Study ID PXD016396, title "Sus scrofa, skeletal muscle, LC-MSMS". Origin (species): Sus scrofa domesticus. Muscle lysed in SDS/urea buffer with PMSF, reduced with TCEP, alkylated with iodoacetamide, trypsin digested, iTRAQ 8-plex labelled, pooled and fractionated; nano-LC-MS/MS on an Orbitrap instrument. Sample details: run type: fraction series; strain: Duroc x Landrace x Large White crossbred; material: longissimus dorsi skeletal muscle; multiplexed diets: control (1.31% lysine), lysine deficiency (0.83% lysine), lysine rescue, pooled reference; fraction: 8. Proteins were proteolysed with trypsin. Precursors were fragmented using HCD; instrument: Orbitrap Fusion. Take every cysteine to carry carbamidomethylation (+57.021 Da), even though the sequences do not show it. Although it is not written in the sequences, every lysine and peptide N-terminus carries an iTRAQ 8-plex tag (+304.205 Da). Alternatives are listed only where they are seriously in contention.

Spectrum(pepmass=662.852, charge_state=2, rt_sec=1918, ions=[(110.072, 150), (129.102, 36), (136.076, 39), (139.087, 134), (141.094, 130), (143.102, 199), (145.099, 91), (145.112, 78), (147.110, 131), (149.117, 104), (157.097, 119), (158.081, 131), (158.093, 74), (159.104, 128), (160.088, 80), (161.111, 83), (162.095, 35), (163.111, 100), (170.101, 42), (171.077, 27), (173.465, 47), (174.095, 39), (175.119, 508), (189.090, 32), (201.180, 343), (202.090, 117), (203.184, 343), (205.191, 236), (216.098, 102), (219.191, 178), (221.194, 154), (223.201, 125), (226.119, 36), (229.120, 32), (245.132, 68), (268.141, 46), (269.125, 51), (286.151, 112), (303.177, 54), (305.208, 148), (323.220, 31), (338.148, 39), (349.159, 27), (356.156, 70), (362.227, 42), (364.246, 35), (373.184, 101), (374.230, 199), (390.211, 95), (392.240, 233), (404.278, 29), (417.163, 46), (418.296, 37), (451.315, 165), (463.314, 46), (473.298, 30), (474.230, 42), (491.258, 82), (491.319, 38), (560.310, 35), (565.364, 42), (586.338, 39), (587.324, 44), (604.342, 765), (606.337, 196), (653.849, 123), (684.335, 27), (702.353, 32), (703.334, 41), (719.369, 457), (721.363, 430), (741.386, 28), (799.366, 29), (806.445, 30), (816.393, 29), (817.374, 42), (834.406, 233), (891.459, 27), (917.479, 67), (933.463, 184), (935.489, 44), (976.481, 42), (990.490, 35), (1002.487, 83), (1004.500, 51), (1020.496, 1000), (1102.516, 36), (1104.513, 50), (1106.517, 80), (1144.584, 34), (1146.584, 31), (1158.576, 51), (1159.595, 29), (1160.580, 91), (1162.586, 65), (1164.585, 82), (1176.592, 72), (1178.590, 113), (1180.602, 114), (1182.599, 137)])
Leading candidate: SVN[+0.9840]DLTSQR
Confidence: 0.99
Not ruled out: none
Mods: deamidation on N3; Formula: C47[13C]7H93N16[15N]O21; Calculated monoisotopic mass: 1323.6937 Da; Matched intensity: 37%; Bonds covered: 8 of 8; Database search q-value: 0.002; Observed mass: 1323.689 Da
Annotated peaks: 158.093 -> y1-NH3, 175.119 -> y1, 286.151 -> y2-NH3, 303.177 -> y2, 364.246 -> a1, 373.184 -> y3-NH3, 390.211 -> y3, 392.240 -> b1, 463.314 -> a2, 473.298 -> b2-H2O, 474.230 -> y4-NH3, 491.258 -> y4, 491.319 -> b2, 586.338 -> y5-H2O, 587.324 -> y5-NH3, 604.342 -> y5, 606.337 -> b3, 653.849 -> precursor-H2O^2, 702.353 -> y6-NH3, 719.369 -> y6, 721.363 -> b4, 816.393 -> y7-H2O, 817.374 -> y7-NH3, 834.406 -> y7, 917.479 -> b6-H2O, 933.463 -> y8, 935.489 -> b6